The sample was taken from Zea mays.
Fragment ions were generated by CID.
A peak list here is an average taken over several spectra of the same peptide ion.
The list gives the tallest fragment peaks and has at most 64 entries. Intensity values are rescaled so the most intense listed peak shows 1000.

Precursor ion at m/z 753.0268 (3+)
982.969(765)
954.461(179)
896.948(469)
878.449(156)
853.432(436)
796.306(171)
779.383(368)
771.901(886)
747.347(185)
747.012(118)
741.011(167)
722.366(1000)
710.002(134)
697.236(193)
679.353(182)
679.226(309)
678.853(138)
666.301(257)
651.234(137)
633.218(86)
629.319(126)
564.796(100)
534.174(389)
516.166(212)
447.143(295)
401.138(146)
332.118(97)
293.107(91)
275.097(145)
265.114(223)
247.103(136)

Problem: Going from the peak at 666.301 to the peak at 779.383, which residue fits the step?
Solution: The step is 113.082; leucine or isoleucine (L/I) has residue mass 113.084 and matches it.

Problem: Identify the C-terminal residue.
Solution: The residue is lysine (K).

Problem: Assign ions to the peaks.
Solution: 666.301 [y6]; 779.383 [y7 +L]; 878.449 [y8 +V]; 564.796 [y10(2+) +HL]; 629.319 [y11(2+) +E]; 678.853 [y12(2+) +V]; 722.366 [y13(2+) +S]; 771.901 [y14(2+) +V]; 853.432 [y15(2+) +Y]; 896.948 [y16(2+) +S]; 954.461 [y17(2+) +D]; 982.969 [y18(2+) +G]; 710.002 [y19(3+) +Y]; 293.107 [b2 +EY]; 275.097 [b2-H2O]; 332.118 [b3-H2O]; 447.143 [b4-H2O]; 534.174 [b5-H2O]; 697.236 [b6-H2O]; 796.306 [b7-H2O]; 265.114 [a2]; 747.012 [precursor-H2O(3+)]; 747.347 [precursor-NH3(3+)]; 679.353 [y12(2+) M+1]

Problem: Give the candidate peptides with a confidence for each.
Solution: EYGDSYVSVEHLVLGFAEDK
P(correct): 0.99